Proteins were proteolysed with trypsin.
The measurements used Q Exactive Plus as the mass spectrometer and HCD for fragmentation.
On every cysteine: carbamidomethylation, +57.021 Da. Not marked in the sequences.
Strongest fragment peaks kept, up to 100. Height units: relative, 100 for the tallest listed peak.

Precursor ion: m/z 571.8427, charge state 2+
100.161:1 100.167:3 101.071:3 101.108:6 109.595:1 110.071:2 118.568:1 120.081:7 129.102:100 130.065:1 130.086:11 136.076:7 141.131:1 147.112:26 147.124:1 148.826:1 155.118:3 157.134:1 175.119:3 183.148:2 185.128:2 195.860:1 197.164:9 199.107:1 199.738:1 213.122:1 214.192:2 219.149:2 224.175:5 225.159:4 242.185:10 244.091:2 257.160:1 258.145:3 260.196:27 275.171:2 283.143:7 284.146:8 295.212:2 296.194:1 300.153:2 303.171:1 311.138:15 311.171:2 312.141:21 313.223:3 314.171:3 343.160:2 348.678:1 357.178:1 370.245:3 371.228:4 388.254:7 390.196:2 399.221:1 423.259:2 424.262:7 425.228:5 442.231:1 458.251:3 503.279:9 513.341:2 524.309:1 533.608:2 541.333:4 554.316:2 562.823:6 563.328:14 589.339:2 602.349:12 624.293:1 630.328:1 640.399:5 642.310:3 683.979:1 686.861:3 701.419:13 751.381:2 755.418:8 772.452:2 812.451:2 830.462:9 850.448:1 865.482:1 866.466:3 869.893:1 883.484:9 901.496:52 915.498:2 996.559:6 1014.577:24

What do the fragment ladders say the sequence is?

Charge 2+ and m/z 571.8427 put the neutral mass of the precursor at 1141.671 Da.

The y ions, taken from the C-terminus, build up from water plus a proton (19.018):
y1 147.112: +128.094 = K
y2 260.196: +113.084 = L/I
y3 388.254: +128.058 = Q
y4 503.279: +115.025 = D
y5 602.349: +99.070 = V
y6 701.419: +99.070 = V
y7 830.462: +129.043 = E
y8 901.496: +71.034 = A
y9 1014.577: +113.081 = L/I
Gap between the last y ion and the whole peptide (MH+): 128.10 = K

b series from the N-terminal end, starting value H+ (1.007):
b2 242.185: +241.178 = perhaps K + L/I (order unknown)
b3 313.223: +71.038 = A
b5 541.333: +228.110 = perhaps D + L/I, or E + V, or M + P (order unknown)
b6 640.399: +99.066 = V
b8 883.484: +243.085 = perhaps D + Q, or E + N, or G + W (order unknown)
b9 996.559: +113.075 = L/I
The whole peptide (MH+ - H2O) lies 128.11 above the last b ion, matching K

The peptide that matches is KLAEVVDQIK, with a calculated mass of 1141.671 Da. The mass differences alone cannot distinguish L from I.

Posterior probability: 99%
Annotated peaks: 147.112 -> y1, 260.196 -> y2, 388.254 -> y3, 503.279 -> y4, 602.349 -> y5, 701.419 -> y6, 830.462 -> y7, 901.496 -> y8, 1014.577 -> y9, 242.185 -> b2, 313.223 -> b3, 541.333 -> b5, 640.399 -> b6, 883.484 -> b8, 996.559 -> b9, 129.102 -> y1-H2O, 130.086 -> y1-NH3, 370.245 -> y3-H2O, 371.228 -> y3-NH3, 812.451 -> y7-H2O, 224.175 -> b2-H2O, 225.159 -> b2-NH3, 295.212 -> b3-H2O, 296.194 -> b3-NH3, 524.309 -> b5-NH3, 865.482 -> b8-H2O, 866.466 -> b8-NH3, 101.108 -> a1, 214.192 -> a2, 513.341 -> a5, 563.328 -> prec-NH3²⁺, 157.134 -> int(LA-CO), 185.128 -> int(LA), 244.091 -> int(DQ), 300.153 -> int(AEV), 314.171 -> int(LAE), 343.160 -> int(VDQ), 357.178 -> int(DQI), 399.221 -> int(AEVV), 442.231 -> int(VVDQ), 101.071 -> imm. Q